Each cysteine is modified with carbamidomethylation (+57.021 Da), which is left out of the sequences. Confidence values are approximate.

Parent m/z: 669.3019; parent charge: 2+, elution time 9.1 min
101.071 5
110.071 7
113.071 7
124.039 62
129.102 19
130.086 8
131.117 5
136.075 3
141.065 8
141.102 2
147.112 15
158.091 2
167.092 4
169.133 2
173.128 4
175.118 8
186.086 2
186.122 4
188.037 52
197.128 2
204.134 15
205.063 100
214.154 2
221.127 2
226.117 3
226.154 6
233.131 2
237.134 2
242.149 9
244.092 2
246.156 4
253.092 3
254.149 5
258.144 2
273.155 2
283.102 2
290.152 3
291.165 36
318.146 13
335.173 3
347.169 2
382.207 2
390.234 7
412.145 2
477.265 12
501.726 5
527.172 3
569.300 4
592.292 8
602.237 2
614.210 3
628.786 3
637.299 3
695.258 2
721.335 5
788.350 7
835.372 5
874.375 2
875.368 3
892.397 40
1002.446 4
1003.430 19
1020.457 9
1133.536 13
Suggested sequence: GM[+15.9949]IQGNEDSVSGK
Reliability: 0.99
Next best: -
Modifications: oxidation on M2
Molecular formula: C52H88N16O23S
Calculated monoisotopic mass: 1336.5929 Da
Precursor error: -2.7 ppm
Intensity explained: 64%
Stretches of unproven order: G1-M2
Peak annotations:
101.071 5 imm Q
110.071 7 n/a
113.071 7 n/a
124.039 62 n/a
129.102 19 y1-H2O
130.086 8 y1-NH3
131.117 5 n/a
136.075 3 n/a
141.065 8 b2-CH4SO
141.102 2 n/a
147.112 15 y1
158.091 2 int(QG-CO)
167.092 4 n/a
169.133 2 n/a
173.128 4 n/a
175.118 8 n/a
186.086 2 int(QG)
186.122 4 y2-H2O
188.037 52 n/a
197.128 2 n/a
204.134 15 y2
205.063 100 b2
214.154 2 int(IQ-CO)
221.127 2 n/a
226.117 3 n/a
226.154 6 n/a
233.131 2 n/a
237.134 2 n/a
242.149 9 int(IQ)
244.092 2 int(NE)
246.156 4 n/a
253.092 3 n/a
254.149 5 b3-CH4SO
258.144 2 n/a
273.155 2 y3-H2O
283.102 2 n/a
290.152 3 a3
291.165 36 y3
318.146 13 b3
335.173 3 n/a
347.169 2 n/a
382.207 2 b4-CH4SO
390.234 7 y4
412.145 2 n/a
477.265 12 y5
501.726 5 y10-H2O^2+
527.172 3 n/a
569.300 4 n/a
592.292 8 y6
602.237 2 n/a
614.210 3 n/a
628.786 3 n/a
637.299 3 prec-CH4SO^2+
695.258 2 n/a
721.335 5 y7
788.350 7 n/a
835.372 5 y8
874.375 2 n/a
875.368 3 y9-NH3
892.397 40 y9
1002.446 4 y10-H2O
1003.430 19 y10-NH3
1020.457 9 y10
1133.536 13 y11

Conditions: Enzymatic digestion was performed using trypsin. Note that the data were acquired on Q Exactive HF with HCD fragmentation.